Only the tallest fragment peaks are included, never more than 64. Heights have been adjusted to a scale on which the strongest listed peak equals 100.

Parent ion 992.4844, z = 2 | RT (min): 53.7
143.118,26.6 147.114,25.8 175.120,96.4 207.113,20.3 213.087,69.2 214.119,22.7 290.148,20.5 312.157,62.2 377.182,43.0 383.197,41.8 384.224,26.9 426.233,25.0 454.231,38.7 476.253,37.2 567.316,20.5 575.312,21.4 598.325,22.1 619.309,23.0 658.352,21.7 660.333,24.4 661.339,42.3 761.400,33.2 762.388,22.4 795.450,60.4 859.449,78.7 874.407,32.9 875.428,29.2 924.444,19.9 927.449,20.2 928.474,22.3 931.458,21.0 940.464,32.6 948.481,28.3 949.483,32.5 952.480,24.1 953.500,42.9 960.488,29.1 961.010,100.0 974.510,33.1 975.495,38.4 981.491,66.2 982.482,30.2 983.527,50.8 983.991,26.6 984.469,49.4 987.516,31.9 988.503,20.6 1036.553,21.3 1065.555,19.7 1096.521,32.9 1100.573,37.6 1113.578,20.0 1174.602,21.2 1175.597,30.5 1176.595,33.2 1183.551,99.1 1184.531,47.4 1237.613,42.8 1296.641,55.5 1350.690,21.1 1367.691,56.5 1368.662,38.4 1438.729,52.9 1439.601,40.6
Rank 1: AYPDVAALSDGYWVVSN[+0.9840]R [0.99]
Modifications: deamidation on N17
Elemental formula: C90H130N22O29
Calculated mass: 1982.9374 Da
Mass error: +8.5 ppm
Bond coverage: 14 of 17
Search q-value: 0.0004
Species: Homo sapiens
Precursor neutral mass: 1982.954 Da
Residues whose order the peaks leave open: A1-Y2, P3-V5
Peak labels:
143.118,26.6[?] 147.114,25.8[?] 175.120,96.4[y1] 207.113,20.3[a2] 213.087,69.2[?] 214.119,22.7[?] 290.148,20.5[y2] 312.157,62.2[internal-PDV] 377.182,43.0[y3] 383.197,41.8[internal-PDVA] 384.224,26.9[?] 426.233,25.0[?] 454.231,38.7[internal-PDVAA] 476.253,37.2[y4] 567.316,20.5[internal-PDVAAL] 575.312,21.4[y5] 598.325,22.1[?] 619.309,23.0[?] 658.352,21.7[?] 660.333,24.4[?] 661.339,42.3[?] 761.400,33.2[y6] 762.388,22.4[?] 795.450,60.4[?] 859.449,78.7[?] 874.407,32.9[?] 875.428,29.2[y16++] 924.444,19.9[y7] 927.449,20.2[?] 928.474,22.3[?] 931.458,21.0[?] 940.464,32.6[?] 948.481,28.3[?] 949.483,32.5[?] 952.480,24.1[?] 953.500,42.9[?] 960.488,29.1[?] 961.010,100.0[?] 974.510,33.1[?] 975.495,38.4[?] 981.491,66.2[y8] 982.482,30.2[?] 983.527,50.8[?] 983.991,26.6[p-NH3++] 984.469,49.4[?] 987.516,31.9[?] 988.503,20.6[?] 1036.553,21.3[?] 1065.555,19.7[?] 1096.521,32.9[y9] 1100.573,37.6[?] 1113.578,20.0[?] 1174.602,21.2[?] 1175.597,30.5[?] 1176.595,33.2[?] 1183.551,99.1[y10] 1184.531,47.4[?] 1237.613,42.8[?] 1296.641,55.5[y11] 1350.690,21.1[?] 1367.691,56.5[y12] 1368.662,38.4[?] 1438.729,52.9[y13] 1439.601,40.6[?]

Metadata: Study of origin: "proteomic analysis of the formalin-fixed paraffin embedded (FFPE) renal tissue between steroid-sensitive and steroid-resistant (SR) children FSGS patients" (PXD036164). The sample analysed here came from Homo sapiens. Pediatric focal segmental glomerulosclerosis patients were compared by steroid response to find proteins and pathways linked to steroid resistance. Formalin-fixed paraffin-embedded renal biopsies from steroid-sensitive and steroid-resistant patients were profiled by label-free LC-MS/MS proteomics. The peptides result from digestion with trypsin. The fragmentation method was HCD, and the measurements were made on Q Exactive HF.